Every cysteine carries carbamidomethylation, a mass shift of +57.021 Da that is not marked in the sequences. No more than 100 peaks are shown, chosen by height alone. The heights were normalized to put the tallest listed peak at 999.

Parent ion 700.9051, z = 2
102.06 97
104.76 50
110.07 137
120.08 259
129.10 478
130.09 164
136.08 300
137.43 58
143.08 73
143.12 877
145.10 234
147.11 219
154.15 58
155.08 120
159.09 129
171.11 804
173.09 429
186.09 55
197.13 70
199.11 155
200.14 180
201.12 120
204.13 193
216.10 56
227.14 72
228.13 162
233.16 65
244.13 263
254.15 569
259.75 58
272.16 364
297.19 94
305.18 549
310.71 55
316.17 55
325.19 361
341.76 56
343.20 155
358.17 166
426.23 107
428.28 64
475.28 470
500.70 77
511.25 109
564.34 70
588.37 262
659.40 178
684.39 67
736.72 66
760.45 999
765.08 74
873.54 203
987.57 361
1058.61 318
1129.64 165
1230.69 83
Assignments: y(1) at 147.11; y(2) at 204.13; y(3) at 305.18; y(5) at 475.28; y(6) at 588.37; y(7) at 659.40; y(8) at 760.45; y(9) at 873.54; y(10) at 987.57; y(11) at 1058.61; y(12) at 1129.64; y(13) at 1230.69; b(2) at 171.11; b(3) at 272.16; b(4) at 343.20; y(1)-18 at 129.10; y(1)-17 at 130.09; b(3)-18 at 254.15; b(4)-18 at 325.19; b(6)-17 at 511.25; a(2) at 143.12; AA internal at 143.08; TA-28 internal at 145.10; TA-18 internal at 155.08; TA internal at 173.09; AN internal at 186.09; NI-28 internal at 200.14; VT internal at 201.12; NI internal at 228.13; TAA internal at 244.13; TAAN internal at 358.17
First choice: AVTAANITALGITGK
Confidence: probable
Modified residues: none
Formula: C61H109N17O20
Theoretical neutral mass: 1399.8035 Da
Precursor error: -5.6 ppm
Explained intensity: 80%
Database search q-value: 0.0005
Observed mass: 1399.796 Da
Order not fixed by the main ion series: A1-V2, G11-I12

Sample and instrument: Sampled organism(s): Saccharomycopsis capsularis. Recorded for this sample: strain: NRRL Y-17639; genotype: wild type; material: cells; medium: YPD agar; time: vegetative growth, 3 days. Proteolytic enzyme: trypsin. Instrument = Q Exactive. Fragment peaks have been charge-reduced to 1+ wherever their charge could be determined.